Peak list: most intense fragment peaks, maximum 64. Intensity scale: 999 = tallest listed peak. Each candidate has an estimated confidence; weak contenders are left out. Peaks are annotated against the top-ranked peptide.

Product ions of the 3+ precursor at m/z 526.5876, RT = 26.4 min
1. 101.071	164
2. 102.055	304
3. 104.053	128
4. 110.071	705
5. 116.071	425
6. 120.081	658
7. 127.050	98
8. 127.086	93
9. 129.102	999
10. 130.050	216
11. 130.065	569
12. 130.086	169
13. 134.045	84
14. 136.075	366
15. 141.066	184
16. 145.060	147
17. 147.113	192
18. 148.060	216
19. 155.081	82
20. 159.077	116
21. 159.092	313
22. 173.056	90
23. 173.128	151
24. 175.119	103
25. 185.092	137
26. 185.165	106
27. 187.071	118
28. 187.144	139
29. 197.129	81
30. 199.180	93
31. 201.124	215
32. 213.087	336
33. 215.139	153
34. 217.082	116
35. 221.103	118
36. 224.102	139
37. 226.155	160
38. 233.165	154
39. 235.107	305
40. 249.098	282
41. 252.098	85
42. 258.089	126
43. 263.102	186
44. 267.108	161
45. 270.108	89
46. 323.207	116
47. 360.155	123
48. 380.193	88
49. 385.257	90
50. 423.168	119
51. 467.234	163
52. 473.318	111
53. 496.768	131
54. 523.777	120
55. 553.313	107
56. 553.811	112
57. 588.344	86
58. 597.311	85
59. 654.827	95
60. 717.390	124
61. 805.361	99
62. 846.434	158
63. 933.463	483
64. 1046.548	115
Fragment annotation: y1 +K = 147.113 | y4 +RGL = 473.318 | y5 +D = 588.344 | y6 +E = 717.390 | y7 +E = 846.434 | y8 +S = 933.463 | y8 2+ = 467.234 | y9 +L = 1046.548 | y9 2+ = 523.777 | y10 2+ +F = 597.311 | y11 2+ +D = 654.827 | b2 +DG = 173.056 | b3 +P = 270.108 | y1-H2O = 129.102 | y1-NH3 = 130.086 | b3-H2O = 252.098 | a2 = 145.060 | int(PDF) = 360.155 | Imm-E = 102.055 | Imm-F = 120.081
Match: DGPDFLSEEDRGLK
Certainty: almost certain
Also possible: none close
PTMs: none; Chemical formula: C67H104N18O26; Calculated monoisotopic mass: 1576.7369 Da; Explained intensity: 35%; Bonds covered: 10 of 13; Source protein: Sorting nexin-6 (SNX6, Q9UNH7); Stretches of unproven order: D1-G2, R11-L13

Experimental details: Sample species: Homo sapiens. The study asks why the celiac disease associated HLA-DQ variants DQ2.5, DQ2.2 and DQ7.5 carry different disease risks by comparing the self-peptides they present. HLA-DQ molecules were affinity purified from nine EBV-transformed B-lymphoblastoid cell lines, three per DQ type, and the bound peptides were eluted. Each cell line had two biological experiments, each run in triplicate by LC-MS/MS, for label-free relative quantification and binding motif analysis. Conditions of this sample: strain: EBV-transformed B-lymphoblastoid cell line; material: cells; medium: RPMI with 10% fetal calf serum; extract: HLA-DQ bound peptides, anti-DQ affinity purification and acid elution; method: nano-LC C18, Q Exactive data-dependent acquisition, positive mode. Fragmentation: HCD.